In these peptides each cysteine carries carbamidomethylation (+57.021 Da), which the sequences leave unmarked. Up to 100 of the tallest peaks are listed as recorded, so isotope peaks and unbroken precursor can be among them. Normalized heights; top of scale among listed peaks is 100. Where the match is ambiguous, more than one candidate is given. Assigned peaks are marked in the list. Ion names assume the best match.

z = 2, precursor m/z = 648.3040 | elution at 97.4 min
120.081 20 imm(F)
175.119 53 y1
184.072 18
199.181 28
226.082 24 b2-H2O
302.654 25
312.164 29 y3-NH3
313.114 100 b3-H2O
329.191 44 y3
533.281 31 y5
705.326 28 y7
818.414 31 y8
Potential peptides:
1) [+42.0106]-SNSFLGDGFPGR (90%)
Modifications: acetylation on the N-terminus; Matched intensity: 83%; Cleavages seen: 5 of 11; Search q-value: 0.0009; Order not shown by the fragments: S1-F4, G6-D7, G8-F9, P10-G11

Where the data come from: The sample material stems from Microbacterium sp. LEw-1055. The peptides result from digestion with trypsin. The measurements were made on Q Exactive HF.